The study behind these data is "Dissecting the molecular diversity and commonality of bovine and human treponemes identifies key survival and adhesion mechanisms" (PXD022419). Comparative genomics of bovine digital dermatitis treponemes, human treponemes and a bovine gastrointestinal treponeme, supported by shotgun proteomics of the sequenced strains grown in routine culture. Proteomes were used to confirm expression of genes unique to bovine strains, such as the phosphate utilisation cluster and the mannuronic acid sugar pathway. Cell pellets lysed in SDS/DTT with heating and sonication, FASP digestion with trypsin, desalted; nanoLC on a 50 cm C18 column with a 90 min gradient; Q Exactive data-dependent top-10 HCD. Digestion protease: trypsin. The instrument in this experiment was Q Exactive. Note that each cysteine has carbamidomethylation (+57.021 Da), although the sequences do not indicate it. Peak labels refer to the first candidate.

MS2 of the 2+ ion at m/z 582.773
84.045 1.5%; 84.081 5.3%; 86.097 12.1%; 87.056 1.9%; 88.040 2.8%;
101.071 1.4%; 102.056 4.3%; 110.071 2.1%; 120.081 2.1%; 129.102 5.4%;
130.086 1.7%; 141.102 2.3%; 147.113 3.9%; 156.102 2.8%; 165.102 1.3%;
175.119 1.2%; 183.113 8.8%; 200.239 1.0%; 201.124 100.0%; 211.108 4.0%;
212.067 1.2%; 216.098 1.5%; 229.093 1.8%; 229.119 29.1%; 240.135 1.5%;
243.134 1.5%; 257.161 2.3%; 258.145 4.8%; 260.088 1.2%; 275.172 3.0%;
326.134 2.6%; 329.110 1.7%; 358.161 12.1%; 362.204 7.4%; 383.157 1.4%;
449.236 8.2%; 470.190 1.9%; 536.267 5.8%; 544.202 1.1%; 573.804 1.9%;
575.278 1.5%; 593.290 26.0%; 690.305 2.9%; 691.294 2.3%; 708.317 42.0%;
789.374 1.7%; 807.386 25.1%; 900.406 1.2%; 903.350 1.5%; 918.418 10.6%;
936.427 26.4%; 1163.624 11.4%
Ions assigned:
147.113: y1
275.172: y2
362.204: y3
449.236: y4
536.267: y5
593.290: y6
708.317: y7
807.386: y8
936.427: y9
229.119: b2
358.161: b3
129.102: y1-H2O
130.086: y1-NH3
257.161: y2-H2O
258.145: y2-NH3
575.278: y6-H2O
690.305: y7-H2O
691.294: y7-NH3
789.374: y8-H2O
918.418: y9-H2O
211.108: b2-H2O
88.040: a1
201.124: a2
216.098: int SQ
243.134: int IE
260.088: int DGS
84.045: imm(E-H2O)
84.081: imm(K-NH3)
86.097: imm(L/I)
101.071: imm(Q)
102.056: imm(E)
Rank 1: DIEVDGSSSQK
Confidence in the match: 99%
PTMs: none | Matched intensity: 87% | Bond coverage: 9 of 10 | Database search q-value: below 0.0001